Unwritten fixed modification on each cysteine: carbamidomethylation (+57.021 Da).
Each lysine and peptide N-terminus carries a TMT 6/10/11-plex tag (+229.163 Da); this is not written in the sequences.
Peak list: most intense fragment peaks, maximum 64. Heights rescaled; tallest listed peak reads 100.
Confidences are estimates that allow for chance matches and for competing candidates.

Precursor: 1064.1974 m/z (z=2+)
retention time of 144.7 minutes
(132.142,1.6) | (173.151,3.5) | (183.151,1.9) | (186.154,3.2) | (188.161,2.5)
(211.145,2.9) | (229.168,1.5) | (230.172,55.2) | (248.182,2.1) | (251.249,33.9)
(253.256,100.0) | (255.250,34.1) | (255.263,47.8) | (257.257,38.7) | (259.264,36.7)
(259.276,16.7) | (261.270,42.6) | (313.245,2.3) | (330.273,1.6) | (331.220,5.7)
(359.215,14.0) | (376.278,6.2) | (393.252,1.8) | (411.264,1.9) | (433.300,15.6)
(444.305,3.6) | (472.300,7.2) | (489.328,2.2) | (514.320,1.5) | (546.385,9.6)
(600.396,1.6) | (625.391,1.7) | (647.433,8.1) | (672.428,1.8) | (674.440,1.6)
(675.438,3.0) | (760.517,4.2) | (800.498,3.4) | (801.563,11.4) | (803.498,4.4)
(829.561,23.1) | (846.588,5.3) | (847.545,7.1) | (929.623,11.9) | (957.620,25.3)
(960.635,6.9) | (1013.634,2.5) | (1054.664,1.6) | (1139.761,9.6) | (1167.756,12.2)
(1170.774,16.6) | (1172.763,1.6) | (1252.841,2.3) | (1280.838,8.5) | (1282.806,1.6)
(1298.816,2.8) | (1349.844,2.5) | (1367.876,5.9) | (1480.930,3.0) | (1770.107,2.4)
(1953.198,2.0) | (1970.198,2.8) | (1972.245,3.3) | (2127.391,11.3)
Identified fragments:
mz,ion
230.172,whole tag
331.220,a1
359.215,b1
376.278,y1
411.264,internal-PLLS
433.300,y2
444.305,a2
472.300,b2
546.385,y3
625.391,internal-PLLSLT
647.433,y4
675.438,b8-H2O^2+
760.517,y5
801.563,a3
829.561,b3
847.545,y6
929.623,a4
957.620,b4
960.635,y7
1054.664,b5
1139.761,a6
1167.756,b6
1170.774,y9
1252.841,a7
1280.838,b7
1367.876,b8
2127.391,precursor
Proposed sequence: ELKQPLLSLTLGK
Match confidence: secure
Molecular formula: C90[13C]12H178N19[15N]3O25
Monoisotopic mass: 2126.3647 Da
Mass error: +7.3 ppm
Backbone bonds with an ion: 12 of 12
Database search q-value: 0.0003
Source protein: Nucleophosmin 1 (MGAL_10B087379, A0A8B6CK33)
Residues: 76-88
Taxon: Mytilus galloprovincialis
Neutral mass: 2126.380 Da
Residues the ladder does not order: none

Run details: The sample under study is from Mytilus galloprovincialis. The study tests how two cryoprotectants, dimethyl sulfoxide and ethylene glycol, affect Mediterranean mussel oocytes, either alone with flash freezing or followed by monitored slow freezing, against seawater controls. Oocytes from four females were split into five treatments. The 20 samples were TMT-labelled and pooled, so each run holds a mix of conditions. Sample details: material: oocytes; multiplexed conditions: seawater control, DMSO 1.5 M, ethylene glycol 1.5 M, each cryoprotectant with flash freezing or monitored slow freezing; fraction: 8. Proteolysis: trypsin. The instrument was LTQ Orbitrap Elite.